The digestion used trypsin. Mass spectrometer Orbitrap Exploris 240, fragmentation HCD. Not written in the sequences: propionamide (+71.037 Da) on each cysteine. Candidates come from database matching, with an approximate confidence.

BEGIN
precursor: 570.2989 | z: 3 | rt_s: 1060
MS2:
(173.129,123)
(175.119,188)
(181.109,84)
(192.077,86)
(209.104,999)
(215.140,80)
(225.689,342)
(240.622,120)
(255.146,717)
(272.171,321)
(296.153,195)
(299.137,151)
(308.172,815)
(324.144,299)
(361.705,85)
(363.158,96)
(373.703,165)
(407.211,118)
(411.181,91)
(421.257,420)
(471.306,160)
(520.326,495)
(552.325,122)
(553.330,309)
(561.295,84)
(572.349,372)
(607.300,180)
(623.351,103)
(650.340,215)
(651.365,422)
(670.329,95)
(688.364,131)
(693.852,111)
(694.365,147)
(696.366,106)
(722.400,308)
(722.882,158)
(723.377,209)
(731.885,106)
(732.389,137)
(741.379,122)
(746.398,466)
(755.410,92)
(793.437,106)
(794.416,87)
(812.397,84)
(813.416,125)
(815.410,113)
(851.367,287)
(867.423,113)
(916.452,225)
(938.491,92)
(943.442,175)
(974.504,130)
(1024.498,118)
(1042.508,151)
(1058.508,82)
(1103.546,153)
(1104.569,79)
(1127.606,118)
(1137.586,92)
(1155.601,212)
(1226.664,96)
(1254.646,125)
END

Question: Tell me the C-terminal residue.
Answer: That is aspartate (D).

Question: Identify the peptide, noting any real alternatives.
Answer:
1) AHVIVMAATNRPNSID (confidence 99%)

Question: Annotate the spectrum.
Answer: a2 = 181.109, b2 = 209.104, int. PNS = 299.137, b3 = 308.172, b7 2+ = 361.705, b4 = 421.257, b5 = 520.326, b6 = 651.365, b13 2+ = 688.364, b7 = 722.400, b14-H2O 2+ = 722.882, b14-NH3 2+ = 723.377, b14 2+ = 731.885, b14 2+ iso1 = 732.389, b8 = 793.437, y7 = 815.410, y8 = 916.452